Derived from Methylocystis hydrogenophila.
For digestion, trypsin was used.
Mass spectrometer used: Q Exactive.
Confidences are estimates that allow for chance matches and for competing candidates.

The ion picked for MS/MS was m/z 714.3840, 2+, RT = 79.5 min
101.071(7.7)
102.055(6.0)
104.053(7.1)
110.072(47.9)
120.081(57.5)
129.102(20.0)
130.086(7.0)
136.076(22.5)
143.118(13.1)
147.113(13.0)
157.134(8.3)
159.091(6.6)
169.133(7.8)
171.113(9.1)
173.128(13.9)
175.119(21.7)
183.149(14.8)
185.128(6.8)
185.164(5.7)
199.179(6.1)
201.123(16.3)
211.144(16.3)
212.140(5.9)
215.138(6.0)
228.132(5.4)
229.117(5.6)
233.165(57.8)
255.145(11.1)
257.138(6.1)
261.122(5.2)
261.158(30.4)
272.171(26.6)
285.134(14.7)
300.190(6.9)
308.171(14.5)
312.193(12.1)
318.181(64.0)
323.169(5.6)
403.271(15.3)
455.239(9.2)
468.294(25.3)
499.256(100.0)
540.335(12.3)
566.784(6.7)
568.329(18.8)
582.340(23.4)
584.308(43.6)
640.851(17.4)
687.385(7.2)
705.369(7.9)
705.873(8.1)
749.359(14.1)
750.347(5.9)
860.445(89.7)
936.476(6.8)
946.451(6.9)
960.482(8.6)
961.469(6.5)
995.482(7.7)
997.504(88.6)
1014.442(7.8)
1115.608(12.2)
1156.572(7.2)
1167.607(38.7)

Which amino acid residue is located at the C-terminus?
It is arginine (R).

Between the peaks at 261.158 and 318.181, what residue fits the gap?
It works out to 57.023, which fits glycine (G) (residue mass 57.021).

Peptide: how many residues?
A total of 12 residues.

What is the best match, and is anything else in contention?
FIGIHFMNPVPR
P(correct): 99%

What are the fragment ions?
immonium M: 104.053
immonium H: 110.072
immonium F: 120.081
IG-CO internal: 143.118
IG internal: 171.113
y1: 175.119
a2: 233.165
y2-NH3: 255.145
HF-CO internal: 257.138
b2: 261.158
y2: 272.171
HF internal: 285.134
GIH internal: 308.171
b3: 318.181
GIHF internal: 455.239
y4: 468.294
y8²⁺: 499.256
b5: 568.329
y5: 582.340
y10²⁺: 584.308
y11²⁺: 640.851
parent-NH3²⁺: 705.873
y7: 860.445
b8: 960.482
y8: 997.504
y10: 1167.607

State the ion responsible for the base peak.
Assignment for m/z 499.256: y8²⁺, i.e. the last 8 residues (HFMNPVPR), charge 2+.